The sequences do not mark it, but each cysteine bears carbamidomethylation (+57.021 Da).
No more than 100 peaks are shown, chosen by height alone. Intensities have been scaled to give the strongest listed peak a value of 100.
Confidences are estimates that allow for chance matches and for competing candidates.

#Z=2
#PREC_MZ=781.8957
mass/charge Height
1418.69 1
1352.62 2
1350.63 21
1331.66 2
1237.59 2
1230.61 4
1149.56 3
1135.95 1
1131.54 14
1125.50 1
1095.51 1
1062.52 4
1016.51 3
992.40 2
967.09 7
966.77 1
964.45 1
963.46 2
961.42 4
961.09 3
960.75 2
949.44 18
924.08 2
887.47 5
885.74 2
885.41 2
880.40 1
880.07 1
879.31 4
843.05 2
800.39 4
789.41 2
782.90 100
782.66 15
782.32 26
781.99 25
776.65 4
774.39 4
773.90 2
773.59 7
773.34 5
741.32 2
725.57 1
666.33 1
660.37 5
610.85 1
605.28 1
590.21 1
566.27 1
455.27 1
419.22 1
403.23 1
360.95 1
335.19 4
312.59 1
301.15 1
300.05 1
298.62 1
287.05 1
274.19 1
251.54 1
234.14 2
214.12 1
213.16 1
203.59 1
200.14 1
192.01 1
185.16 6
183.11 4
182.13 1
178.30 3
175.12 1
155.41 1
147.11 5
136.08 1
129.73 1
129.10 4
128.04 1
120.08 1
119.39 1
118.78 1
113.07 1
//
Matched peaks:
175.12	y1
274.19	y2
403.23	y3
660.37	y6
789.41	y7
949.44	y8
1062.52	y9
1149.56	y10
1350.63	y13
213.16	b2
774.39	b8
1131.54	y10-H2O
566.27	y10-H2O 2+
885.41	b9-H2O
185.16	a2
214.12	internal VGG
301.15	internal VGGS
Best candidate: LVGGSSICEGTVEVR
Confidence: almost certain
PTMs: only the fixed ones
Chemical formula: C64H111N19O24S
Calculated monoisotopic mass: 1561.7770 Da
Mass error: -0.1 ppm
Backbone bonds with an ion: 9 of 14
Source protein: T-cell surface glycoprotein CD5 (CD5, P06127)
Position in protein: 278-292
Precursor neutral mass: 1561.777 Da
Order not shown by the fragments: L1-V2, G3-S5, G10-V12

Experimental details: The sample derives from Homo sapiens. Sample details: strain: Jurkat T cells with Raji B cells; material: cell lysate; extract: Strep-Tactin affinity purification of PD-1 complexes. Protease for the digest: trypsin. Analysis was carried out on Orbitrap Fusion Lumos. Fragment peaks have been charge-reduced to 1+ wherever their charge could be determined.